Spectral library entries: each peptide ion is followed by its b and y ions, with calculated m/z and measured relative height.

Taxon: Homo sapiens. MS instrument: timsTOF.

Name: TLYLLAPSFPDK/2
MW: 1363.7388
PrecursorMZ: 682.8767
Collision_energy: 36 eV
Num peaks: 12
215.139 609 b2
359.193 999 y3
378.202 244 b3
491.286 81 b4
506.261 585 y4
593.293 503 y5
604.370 276 b5
690.346 617 y6
761.383 203 y7
874.467 552 y8
987.551 577 y9
1150.614 195 y10

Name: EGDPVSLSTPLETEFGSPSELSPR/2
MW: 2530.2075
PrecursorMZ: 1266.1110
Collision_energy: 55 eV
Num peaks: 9
359.204 666 y3
399.151 938 b4
498.219 629 b5
688.362 629 y6
698.336 469 b7
785.368 382 b8
872.447 999 y8
886.415 173 b9
1076.537 617 y10

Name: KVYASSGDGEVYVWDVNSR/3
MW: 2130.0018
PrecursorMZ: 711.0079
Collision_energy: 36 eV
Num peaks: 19
376.194 727 y3
388.688 632 y6^2+
438.222 580 y7^2+
475.262 235 y4
549.303 573 b5
590.289 735 y5
628.793 632 b12^2+
678.328 66 b13^2+
771.367 514 b14^2+
776.369 999 y6
808.384 463 b8
865.405 220 b9
875.437 543 y7
878.415 441 b16^2+
994.448 309 b10
1038.500 264 y8
1093.516 992 b11
1137.569 169 y9
1256.579 184 b12

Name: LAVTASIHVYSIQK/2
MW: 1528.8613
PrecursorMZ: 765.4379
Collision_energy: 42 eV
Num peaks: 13
385.245 678 b4
456.282 330 b5
475.287 257 y4
543.314 376 b6
638.351 687 y5
737.419 220 y6
793.457 825 b8
874.478 522 y7
987.562 999 y8
1074.594 559 y9
1142.620 568 b11
1145.631 275 y10
1246.679 394 y11

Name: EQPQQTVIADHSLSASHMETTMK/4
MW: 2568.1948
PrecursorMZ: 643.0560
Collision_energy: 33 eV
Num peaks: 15
480.249 425 y4
482.715 684 y8^2+
483.220 865 b4
561.750 708 y10^2+
618.292 999 y11^2+
724.362 897 b13^2+
740.332 496 y6
803.397 330 b15^2+
811.394 503 b7
823.369 606 y15^2+
929.445 464 y17^2+
979.969 621 y18^2+
1035.460 614 y9
1043.998 496 y19^2+
1122.492 338 y10

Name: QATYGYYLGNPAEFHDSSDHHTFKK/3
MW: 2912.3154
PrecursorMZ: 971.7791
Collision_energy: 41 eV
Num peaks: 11
301.151 515 b3
464.214 186 b4
684.299 567 b6
797.442 589 y6
948.935 999 y16^2+
960.446 336 b8
977.446 671 y17^2+
1033.988 313 y18^2+
1115.519 403 y19^2+
1197.051 507 y20^2+
1225.562 216 y21^2+